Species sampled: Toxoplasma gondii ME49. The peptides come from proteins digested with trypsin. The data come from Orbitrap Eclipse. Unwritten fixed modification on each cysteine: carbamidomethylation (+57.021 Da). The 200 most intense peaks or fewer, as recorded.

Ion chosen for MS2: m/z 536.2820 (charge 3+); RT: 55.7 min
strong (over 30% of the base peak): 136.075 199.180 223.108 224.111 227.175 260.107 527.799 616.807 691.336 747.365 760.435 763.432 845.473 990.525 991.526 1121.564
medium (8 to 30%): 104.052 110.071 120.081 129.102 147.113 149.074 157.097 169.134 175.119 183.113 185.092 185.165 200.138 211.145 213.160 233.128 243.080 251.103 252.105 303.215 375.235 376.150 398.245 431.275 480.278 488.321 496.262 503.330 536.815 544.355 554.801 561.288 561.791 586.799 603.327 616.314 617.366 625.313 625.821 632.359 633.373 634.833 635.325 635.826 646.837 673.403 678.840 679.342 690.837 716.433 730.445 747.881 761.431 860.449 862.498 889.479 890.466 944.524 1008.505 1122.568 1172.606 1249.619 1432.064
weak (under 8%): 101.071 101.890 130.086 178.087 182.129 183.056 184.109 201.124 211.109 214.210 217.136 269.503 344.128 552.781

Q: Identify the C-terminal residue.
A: R, that is, arginine.

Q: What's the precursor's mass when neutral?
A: A neutral mass of 1605.824 Da follows from (m/z − 1.00728) × 3.

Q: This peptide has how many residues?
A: 13 amino acid residues.

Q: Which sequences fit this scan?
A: LLMQMTESELQKR
Chance of being right: 0.99
Runners-up: n/a

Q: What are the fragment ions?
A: 199.180 a2; 990.525 y8; 1121.564 y9; 616.807 y10-NH3++; 760.435 y6; 691.336 y11++ 13C; 227.175 b2; 991.526 y8 13C; 747.365 y12++; 1122.568 y9 13C; 889.479 y7; 616.314 y10-H2O++; 561.288 y9++; 690.837 y11++; 104.052 imm M; 175.119 y1; 431.275 y3; 544.355 y4; 625.313 y10++; 1249.619 y10; 673.403 y5; 303.215 y2; 561.791 y9++ 13C; 625.821 y10++ 13C; 552.781 y9-NH3++; 101.071 imm Q

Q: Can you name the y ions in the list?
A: y1, y2, y3, y4, y5, y6, y7, y8, y9, y10, y11 and y12.

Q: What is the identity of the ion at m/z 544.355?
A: You are looking at y4 at m/z 544.355, which corresponds to the last 4 residues (LQKR), charge 1+.

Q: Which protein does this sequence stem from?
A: Pyrophosphate--fructose 6-phosphate 1-phosphotransferase (PFKII, A0A125YKV6), residues 439 to 451.